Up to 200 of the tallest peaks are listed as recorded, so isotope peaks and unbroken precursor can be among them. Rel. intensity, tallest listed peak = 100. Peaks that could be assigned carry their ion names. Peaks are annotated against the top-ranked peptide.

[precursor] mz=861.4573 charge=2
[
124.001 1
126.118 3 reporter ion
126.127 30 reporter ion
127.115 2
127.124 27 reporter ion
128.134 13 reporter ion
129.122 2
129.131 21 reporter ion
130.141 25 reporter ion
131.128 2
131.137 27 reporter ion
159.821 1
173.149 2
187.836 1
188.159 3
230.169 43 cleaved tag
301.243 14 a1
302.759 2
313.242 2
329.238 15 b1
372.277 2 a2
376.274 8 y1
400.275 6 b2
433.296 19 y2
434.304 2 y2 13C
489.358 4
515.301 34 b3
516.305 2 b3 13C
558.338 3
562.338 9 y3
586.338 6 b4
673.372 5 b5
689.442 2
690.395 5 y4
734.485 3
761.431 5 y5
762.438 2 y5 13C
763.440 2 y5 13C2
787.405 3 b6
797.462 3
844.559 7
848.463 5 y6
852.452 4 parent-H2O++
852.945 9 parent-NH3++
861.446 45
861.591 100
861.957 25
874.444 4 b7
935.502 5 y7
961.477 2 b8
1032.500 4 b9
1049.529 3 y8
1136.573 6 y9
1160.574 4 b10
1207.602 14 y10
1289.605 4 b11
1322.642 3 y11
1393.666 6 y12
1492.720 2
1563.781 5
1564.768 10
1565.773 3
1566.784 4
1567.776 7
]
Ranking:
* (+229.16)-VADASNSSAQEGK(+229.16) - 99%
Mods: a TMT 6/10/11-plex tag on the N-terminus and a TMT 6/10/11-plex tag on K13
Molecular formula: C65[13C]8H122N18[15N]2O27
Monoisotopic mass: 1720.8997 Da
Intensity explained: 62%
Bonds covered: 12 of 12
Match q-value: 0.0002
Protein match: BRCA2-interacting transcriptional repressor EMSY (Emsy, Q8BMB0)
Residues: 662-674
Species: Mus musculus

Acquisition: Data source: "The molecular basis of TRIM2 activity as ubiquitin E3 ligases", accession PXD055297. Species in the dataset: Homo sapiens and Mus musculus. Recorded for this sample: method: TMT isobaric labelling, high pH reversed-phase fractionation, nanoLC-MS/MS DDA; fraction: fraction 7. Protein cleavage by trypsin. Fragmentation was done with HCD.